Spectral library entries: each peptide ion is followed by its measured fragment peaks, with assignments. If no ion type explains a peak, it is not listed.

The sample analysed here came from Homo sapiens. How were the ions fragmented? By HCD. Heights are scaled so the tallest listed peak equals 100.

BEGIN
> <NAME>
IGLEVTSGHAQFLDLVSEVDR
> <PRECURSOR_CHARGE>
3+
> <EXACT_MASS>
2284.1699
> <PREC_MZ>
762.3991
110.07(22) Imm-H
120.08(15) Imm-F
143.12(21) a_2
171.11(36) b_2
175.12(54) y_1
201.12(10) int(VT)
215.14(10) int(LE-CO)
243.13(19) int(LE)
284.20(19) b_3
290.15(9) y_2
300.16(24) int(GLE)
389.21(22) y_3
399.23(16) int(GLEV)
413.24(12) b_4
518.26(20) y_4
605.29(100) y_5
704.36(61) y_6
817.44(41) y_7
887.44(12) y_16²⁺
932.47(57) y_8
936.98(16) y_17²⁺
1001.50(12) y_18²⁺
1045.56(26) y_9
1086.54(14) y_20²⁺
1192.62(27) y_10
1320.68(17) y_11
1391.73(21) y_12
END
ID confidence: 0.99

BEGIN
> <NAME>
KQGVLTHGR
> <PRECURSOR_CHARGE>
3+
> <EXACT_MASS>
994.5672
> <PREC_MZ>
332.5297
158.09(10) y_1-NH3
175.12(36) y_1
185.10(38) y_3²⁺
186.09(13) int(QG)
195.09(11) int(HG)
215.11(8) y_2-NH3
232.14(63) y_2
235.63(17) y_4²⁺
239.11(12) int(TH)
239.15(7) b_2-H2O
240.13(15) b_2-NH3
257.16(9) b_2
285.16(15) int(QGV)
292.17(11) y_5²⁺
352.17(14) y_3-NH3
369.20(92) y_3
396.23(21) b_4-NH3
413.25(16) b_4
425.24(20) y_8-H2O²⁺
452.24(9) y_4-H2O
470.25(100) y_4
565.32(12) y_5-H2O
583.33(59) y_5
682.40(15) y_6
739.43(14) y_7
END
ID confidence: 0.99